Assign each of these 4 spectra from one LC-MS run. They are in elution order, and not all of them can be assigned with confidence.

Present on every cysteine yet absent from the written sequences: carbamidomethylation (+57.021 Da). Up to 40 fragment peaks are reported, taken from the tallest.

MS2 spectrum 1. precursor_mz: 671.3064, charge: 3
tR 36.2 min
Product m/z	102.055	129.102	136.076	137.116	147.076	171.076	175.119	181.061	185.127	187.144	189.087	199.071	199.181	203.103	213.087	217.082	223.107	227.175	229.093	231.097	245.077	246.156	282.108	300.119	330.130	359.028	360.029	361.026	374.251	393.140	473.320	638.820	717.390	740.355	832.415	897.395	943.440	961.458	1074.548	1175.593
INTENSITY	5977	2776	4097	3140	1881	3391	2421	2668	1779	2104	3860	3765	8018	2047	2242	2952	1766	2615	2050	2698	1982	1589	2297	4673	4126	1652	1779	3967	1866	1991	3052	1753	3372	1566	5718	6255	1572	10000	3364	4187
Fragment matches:
175.119 → y1 +R
246.156 → y2 +A
374.251 → y3 +K
473.320 → y4 +V
717.390 → y6 +ED
832.415 → y7 +D
961.458 → y8 +E
1074.548 → y9 +I
1175.593 → y10 +T
638.820 → y11++ +T
217.082 → b2 +ES
943.440 → y8-H2O
199.071 → b2-H2O
300.119 → b3-H2O
102.055 → a1
189.087 → a2
203.103 → int(TT)
213.087 → int(TE-H2O)
231.097 → int(TE)
245.077 → int(ED)
Peptide matches: {"ESTESSN[Deamidated]TTIEDEDVKAR": "fairly high, 95%", "ESTESSNTTIEDEDVKAR isolated at M+1": "very low, 5%"}
Modified residues: deamidation on N7 | Matched intensity: 54% | Protein's organism: Homo sapiens

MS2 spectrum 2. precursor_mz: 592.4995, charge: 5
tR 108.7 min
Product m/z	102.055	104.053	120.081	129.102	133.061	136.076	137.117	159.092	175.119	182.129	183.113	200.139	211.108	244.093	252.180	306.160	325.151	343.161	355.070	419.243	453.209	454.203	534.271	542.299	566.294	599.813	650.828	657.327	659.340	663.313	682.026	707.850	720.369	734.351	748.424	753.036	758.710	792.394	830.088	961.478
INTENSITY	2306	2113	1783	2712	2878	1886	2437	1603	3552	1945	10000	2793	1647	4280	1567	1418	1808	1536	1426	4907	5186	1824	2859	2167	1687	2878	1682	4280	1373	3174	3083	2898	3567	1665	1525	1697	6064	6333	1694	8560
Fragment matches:
175.119 → y1 +R
306.160 → y2 +M
419.243 → y3 +I
534.271 → y4 +D
663.313 → y5 +E
734.351 → y6 +A
961.478 → y8 +NL
682.026 → y17+++
720.369 → y18+++ +D
758.710 → y19+++ +N[Deamidated]
792.394 → y20+++ +T
830.088 → y21+++ +L
343.161 → b3 +QVD
211.108 → b2-NH3
325.151 → b3-H2O
453.209 → b4-H2O
566.294 → b5-H2O
200.139 → a2
244.093 → int(DQ)
102.055 → imm. E
104.053 → imm. M
Peptide matches: {"QVDQLTN[Deamidated]DKARVEVERDNLAEDIMR": "low, 55%", "QVDQLTNDKARVEVERDN[Deamidated]LAEDIMR": "low, 40%", "QVDQLTNDKARVEVERDNLAEDIMR isolated at M+1": "very low, 5%"}
Protein's organism: Homo sapiens

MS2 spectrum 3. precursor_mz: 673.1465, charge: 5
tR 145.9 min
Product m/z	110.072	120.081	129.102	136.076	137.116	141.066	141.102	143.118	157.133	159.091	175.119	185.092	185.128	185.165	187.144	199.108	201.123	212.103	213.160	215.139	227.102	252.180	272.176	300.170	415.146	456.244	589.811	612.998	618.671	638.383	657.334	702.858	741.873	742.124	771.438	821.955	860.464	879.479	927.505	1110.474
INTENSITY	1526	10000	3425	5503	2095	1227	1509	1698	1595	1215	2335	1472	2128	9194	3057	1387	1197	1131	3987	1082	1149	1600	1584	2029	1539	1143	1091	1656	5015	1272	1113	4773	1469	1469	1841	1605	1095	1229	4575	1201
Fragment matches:
175.119 → y1 +R
638.383 → y10++
771.438 → y12++ +HE
821.955 → y13++ +T
927.505 → y15++ +PN
618.671 → y15+++
213.160 → b2 +VL
185.165 → a2
157.133 → int(LA-CO)
185.092 → int(PS)
185.128 → int(LA)
187.144 → int(LT-CO)
212.103 → int(PN)
215.139 → int(LT)
415.146 → int(DPSD)
110.072 → imm. H
120.081 → imm. F
136.076 → imm. Y
Peptide matches: {"VLADPSDDTKGFFDPNTHENLTYVQLLRR": "low, 60%"}

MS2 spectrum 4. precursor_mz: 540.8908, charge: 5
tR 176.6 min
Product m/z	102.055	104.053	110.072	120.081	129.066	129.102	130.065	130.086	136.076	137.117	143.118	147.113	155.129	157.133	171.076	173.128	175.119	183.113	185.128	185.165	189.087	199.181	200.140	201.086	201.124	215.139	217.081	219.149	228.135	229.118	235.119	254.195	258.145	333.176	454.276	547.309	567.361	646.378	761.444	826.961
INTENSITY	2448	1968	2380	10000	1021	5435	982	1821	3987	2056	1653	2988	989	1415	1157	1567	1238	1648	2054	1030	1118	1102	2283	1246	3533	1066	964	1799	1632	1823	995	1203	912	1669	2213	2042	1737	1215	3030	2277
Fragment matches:
147.113 → y1 +K
333.176 → y3 +GE
547.309 → y5 +TL
646.378 → y6 +V
761.444 → y14++
826.961 → y15++ +M
129.102 → y1-H2O
130.086 → y1-NH3
258.145 → y2-H2O
219.149 → a2
102.055 → imm. E
104.053 → imm. M
110.072 → imm. H
120.081 → imm. F
Peptide matches: {"VFDKEGN[Deamidated]GTVMGAEIRHVLVTLGEK": "medium, 80%", "VFDKEGNGTVMGAEIRHVLVTLGEK isolated at M+1": "very low, 10%"}
Protein's organism: Homo sapiens

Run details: The sample under study is from Homo sapiens. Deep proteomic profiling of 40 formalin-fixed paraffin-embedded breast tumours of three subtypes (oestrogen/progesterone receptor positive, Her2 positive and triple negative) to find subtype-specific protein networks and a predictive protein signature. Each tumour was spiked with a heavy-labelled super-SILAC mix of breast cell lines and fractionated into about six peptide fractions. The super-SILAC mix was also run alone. Sample conditions: material: breast tumour tissue (FFPE) spiked with super-SILAC mix. The enzyme used for digestion was trypsin. The fragmentation method was HCD.